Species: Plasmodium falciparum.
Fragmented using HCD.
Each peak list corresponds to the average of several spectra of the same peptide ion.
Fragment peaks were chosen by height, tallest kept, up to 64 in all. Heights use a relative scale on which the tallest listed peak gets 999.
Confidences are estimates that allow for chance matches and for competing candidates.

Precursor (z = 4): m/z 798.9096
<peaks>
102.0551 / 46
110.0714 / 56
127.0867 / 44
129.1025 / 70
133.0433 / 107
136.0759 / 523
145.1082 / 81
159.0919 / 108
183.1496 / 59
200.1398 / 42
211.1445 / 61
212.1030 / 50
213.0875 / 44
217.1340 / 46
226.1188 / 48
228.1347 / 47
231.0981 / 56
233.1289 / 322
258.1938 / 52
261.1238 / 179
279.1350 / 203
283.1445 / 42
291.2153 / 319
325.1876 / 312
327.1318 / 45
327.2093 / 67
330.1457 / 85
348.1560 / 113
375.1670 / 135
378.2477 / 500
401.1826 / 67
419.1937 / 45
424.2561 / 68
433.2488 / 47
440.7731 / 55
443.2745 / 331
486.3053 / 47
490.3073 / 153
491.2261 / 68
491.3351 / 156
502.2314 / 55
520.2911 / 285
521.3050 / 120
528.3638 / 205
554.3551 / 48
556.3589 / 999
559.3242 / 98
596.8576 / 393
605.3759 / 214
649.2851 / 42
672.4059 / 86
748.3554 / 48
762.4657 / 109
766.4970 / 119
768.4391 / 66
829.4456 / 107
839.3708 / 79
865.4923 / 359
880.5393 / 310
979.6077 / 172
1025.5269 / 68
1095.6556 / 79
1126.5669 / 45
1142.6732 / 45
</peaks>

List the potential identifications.
(itraq4)-LQGIPLNVYFPYSATEETC(cam)PYNISK(itraq4)
Confidence: firm

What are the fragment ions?
556.3589 b4
136.0759 imm. Y
378.2477 y2
865.4923 y6
443.2745 b3
233.1289 internal-PY-CO
291.2153 y1
325.1876 internal-PLN
880.5393 b7
605.3759 y4
528.3638 a4
261.1238 internal-PY
979.6077 b8
491.3351 y3
375.1670 internal-PYN
766.4970 b6
348.1560 internal-PYS
133.0433 imm. C(cam)
330.1457 internal-PYS-H2O
145.1082 whole tag
424.2561 internal-PLNV
1025.5269 y7
327.2093 internal-LNV
768.4391 y5
211.1445 internal-IP
183.1496 internal-IP-CO
231.0981 internal-TE
258.1938 b1
228.1347 internal-LN
433.2488 y6 2+
102.0551 imm. E
419.1937 internal-PYSA
1142.6732 b9
1126.5669 y8
213.0875 internal-TE-H2O
200.1398 internal-LN-CO
649.2851 internal-PYSATE